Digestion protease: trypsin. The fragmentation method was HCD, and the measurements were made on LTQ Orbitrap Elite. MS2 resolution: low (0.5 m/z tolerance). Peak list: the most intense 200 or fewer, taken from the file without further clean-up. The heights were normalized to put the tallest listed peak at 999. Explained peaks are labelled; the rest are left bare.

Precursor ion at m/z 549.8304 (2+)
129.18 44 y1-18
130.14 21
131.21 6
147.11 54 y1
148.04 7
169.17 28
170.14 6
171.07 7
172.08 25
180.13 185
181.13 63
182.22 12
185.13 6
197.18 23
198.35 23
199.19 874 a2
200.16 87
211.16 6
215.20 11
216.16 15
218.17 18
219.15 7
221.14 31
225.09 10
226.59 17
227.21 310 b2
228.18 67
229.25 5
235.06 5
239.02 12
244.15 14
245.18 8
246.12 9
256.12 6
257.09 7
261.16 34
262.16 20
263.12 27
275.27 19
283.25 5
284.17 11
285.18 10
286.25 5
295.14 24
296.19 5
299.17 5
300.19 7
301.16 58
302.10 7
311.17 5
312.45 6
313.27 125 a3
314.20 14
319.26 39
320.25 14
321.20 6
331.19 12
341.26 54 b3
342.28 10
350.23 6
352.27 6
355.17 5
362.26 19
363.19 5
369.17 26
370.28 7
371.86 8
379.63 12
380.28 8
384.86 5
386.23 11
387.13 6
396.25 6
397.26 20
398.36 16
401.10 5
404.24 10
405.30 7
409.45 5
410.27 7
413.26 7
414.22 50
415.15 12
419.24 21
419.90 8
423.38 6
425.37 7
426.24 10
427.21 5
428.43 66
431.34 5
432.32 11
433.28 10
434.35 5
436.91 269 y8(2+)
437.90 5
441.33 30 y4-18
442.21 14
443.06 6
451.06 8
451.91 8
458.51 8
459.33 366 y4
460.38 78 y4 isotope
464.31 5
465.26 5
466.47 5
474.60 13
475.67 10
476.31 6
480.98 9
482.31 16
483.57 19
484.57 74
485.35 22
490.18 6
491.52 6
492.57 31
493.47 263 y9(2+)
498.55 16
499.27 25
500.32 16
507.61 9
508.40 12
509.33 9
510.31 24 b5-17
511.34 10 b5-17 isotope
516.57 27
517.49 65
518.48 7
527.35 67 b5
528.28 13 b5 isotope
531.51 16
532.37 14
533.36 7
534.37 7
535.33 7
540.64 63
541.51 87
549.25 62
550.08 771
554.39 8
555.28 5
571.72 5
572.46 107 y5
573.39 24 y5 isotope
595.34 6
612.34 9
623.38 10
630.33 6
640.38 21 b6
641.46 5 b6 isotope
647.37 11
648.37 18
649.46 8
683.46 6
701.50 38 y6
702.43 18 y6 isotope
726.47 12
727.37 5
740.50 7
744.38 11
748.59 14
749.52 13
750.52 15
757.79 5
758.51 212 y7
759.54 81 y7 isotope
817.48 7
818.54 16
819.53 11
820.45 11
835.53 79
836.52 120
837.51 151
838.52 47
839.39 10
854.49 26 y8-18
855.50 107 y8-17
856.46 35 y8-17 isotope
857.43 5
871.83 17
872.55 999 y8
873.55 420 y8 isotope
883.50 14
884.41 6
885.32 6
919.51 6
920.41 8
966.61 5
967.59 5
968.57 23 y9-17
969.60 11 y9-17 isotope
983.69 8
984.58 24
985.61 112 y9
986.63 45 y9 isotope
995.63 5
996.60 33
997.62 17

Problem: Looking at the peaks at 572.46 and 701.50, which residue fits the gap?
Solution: Observed difference: 129.04. Matching residue: glutamate (E). Residue mass: 129.04.

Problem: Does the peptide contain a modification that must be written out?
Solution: Modifications to report: none.

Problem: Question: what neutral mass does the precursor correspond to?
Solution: 1097.646 Da [(m/z − 1.00728) × 2].

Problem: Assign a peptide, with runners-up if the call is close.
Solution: IINGEIPSKK 99%